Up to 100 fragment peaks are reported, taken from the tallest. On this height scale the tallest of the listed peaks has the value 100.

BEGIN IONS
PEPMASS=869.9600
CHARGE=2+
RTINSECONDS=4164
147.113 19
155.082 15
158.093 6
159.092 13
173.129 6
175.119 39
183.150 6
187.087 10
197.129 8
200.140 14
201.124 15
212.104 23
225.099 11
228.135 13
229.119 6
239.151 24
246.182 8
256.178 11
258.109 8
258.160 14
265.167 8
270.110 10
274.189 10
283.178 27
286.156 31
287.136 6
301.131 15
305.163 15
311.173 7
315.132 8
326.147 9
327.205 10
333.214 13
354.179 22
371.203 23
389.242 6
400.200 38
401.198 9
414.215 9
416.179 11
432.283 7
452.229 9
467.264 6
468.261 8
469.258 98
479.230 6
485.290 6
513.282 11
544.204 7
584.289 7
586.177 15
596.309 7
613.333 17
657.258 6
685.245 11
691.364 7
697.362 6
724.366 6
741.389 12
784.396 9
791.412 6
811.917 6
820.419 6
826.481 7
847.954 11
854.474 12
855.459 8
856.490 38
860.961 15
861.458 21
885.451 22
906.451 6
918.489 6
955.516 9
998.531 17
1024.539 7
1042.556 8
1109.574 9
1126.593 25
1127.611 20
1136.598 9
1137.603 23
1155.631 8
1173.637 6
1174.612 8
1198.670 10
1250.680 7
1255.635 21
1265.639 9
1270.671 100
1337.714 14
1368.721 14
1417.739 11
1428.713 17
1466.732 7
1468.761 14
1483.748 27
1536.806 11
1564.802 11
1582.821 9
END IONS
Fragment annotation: {"158.093": "y1-NH3", "173.129": "internal-SL-CO", "175.119": "y1", "201.124": "internal-SL", "229.119": "internal-DI", "239.151": "b2-NH3", "256.178": "b2", "258.109": "internal-EQ", "305.163": "y2-NH3", "354.179": "b3-NH3", "371.203": "b3", "452.229": "y3-NH3", "467.264": "b4-NH3", "469.258": "y3", "584.289": "y4", "596.309": "b5-NH3", "613.333": "b5", "697.362": "y5", "724.366": "b6-NH3", "741.389": "b6", "784.396": "y6", "811.917": "y13-NH3^2", "820.419": "y13^2", "826.481": "a7", "854.474": "b7", "860.961": "parent-H2O^2", "861.458": "parent-NH3^2", "885.451": "y7", "955.516": "b8", "998.531": "y8", "1024.539": "b9-H2O", "1042.556": "b9", "1109.574": "y9-NH3", "1126.593": "y9", "1155.631": "b10", "1255.635": "y10", "1270.671": "b11", "1368.721": "y11", "1417.739": "b12", "1466.732": "y12-NH3", "1483.748": "y12", "1536.806": "a13", "1564.802": "b13"}
Ranking:
1. VRDIEQLTSLDFFR, 99%
Formula: C78H123N21O24; Calculated mass: 1737.9050 Da; Bond coverage: 13 of 13; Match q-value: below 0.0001; Observed mass: 1737.905 Da; Residues whose order the peaks leave open: none

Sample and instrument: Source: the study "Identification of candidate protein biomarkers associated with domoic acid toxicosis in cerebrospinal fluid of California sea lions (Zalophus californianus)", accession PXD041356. Taxon: Zalophus californianus. Sample conditions: material: cerebrospinal fluid; setting: stranded animals in rehabilitation, collected post-mortem. Cleavage enzyme: trypsin. Instrument used: Orbitrap Fusion Lumos.